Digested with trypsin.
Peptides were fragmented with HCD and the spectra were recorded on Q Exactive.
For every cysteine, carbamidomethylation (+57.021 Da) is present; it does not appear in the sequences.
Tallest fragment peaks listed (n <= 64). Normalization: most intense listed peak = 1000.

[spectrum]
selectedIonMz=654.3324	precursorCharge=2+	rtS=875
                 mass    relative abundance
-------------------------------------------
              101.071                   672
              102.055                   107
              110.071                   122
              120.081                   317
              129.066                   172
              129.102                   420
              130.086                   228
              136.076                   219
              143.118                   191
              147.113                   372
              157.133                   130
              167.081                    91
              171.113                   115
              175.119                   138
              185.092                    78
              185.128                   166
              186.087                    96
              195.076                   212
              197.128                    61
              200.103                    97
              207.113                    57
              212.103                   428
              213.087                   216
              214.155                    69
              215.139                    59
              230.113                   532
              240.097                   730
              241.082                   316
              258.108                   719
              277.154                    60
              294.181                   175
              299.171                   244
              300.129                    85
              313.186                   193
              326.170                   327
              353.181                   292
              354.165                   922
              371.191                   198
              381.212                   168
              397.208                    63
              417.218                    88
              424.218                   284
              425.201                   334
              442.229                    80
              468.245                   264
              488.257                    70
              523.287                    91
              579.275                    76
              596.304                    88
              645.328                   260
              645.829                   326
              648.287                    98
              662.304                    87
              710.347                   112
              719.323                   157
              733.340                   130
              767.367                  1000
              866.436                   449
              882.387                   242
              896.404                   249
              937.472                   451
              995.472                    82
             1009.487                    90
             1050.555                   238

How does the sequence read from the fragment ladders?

Since the precursor at m/z 654.3324 has charge 2+, its neutral mass is 1306.650 Da.

y ions read from the C-terminal end; the starting point is water plus a proton (19.018):
y1 147.113: +128.095 = K
y2 294.181: +147.068 = F
y3 381.212: +87.031 = S
y4 468.245: +87.033 = S
y5 596.304: +128.059 = Q
y6 710.347: +114.043 = N
y7 767.367: +57.020 = G
y8 866.436: +99.069 = V
y9 937.472: +71.036 = A
y10 1050.555: +113.083 = L/I
From the final y ion to the full peptide (MH+): 257.10 = a gap, perhaps A + W, or C(+57.02) + P, or E + Q

Starting from a proton (1.007), the b series reads from the N-terminus:
b2 258.108: +257.101 = a gap, perhaps A + W, or C(+57.02) + P, or E + Q
b3 371.191: +113.083 = L/I
b4 442.229: +71.038 = A

The steps fix {257.101}LAVGNQSSFK, where a mass stands for residues that they leave open. L is written for L/I.

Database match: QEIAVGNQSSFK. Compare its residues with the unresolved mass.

257.101: QE, 257.101 by calculation
Total: 1306.652 Da calculated, 1306.650 Da from the precursor.

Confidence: 0.99
Peak annotations:
  147.113 y1
  294.181 y2
  381.212 y3
  468.245 y4
  596.304 y5
  710.347 y6
  767.367 y7
  866.436 y8
  937.472 y9
  1050.555 y10
  258.108 b2
  371.191 b3
  442.229 b4
  129.102 y1-H2O
  130.086 y1-NH3
  277.154 y2-NH3
  579.275 y5-NH3
  240.097 b2-H2O
  241.082 b2-NH3
  353.181 b3-H2O
  354.165 b3-NH3
  424.218 b4-H2O
  425.201 b4-NH3
  523.287 b5-H2O
  101.071 a1
  230.113 a2
  645.328 precursor-H2O 2+
  143.118 internal AV-CO
  157.133 internal IA-CO
  171.113 internal AV
  185.128 internal IA
  300.129 internal GNQ
  102.055 immonium E
  120.081 immonium F
  645.829 precursor-H2O 2+ 13C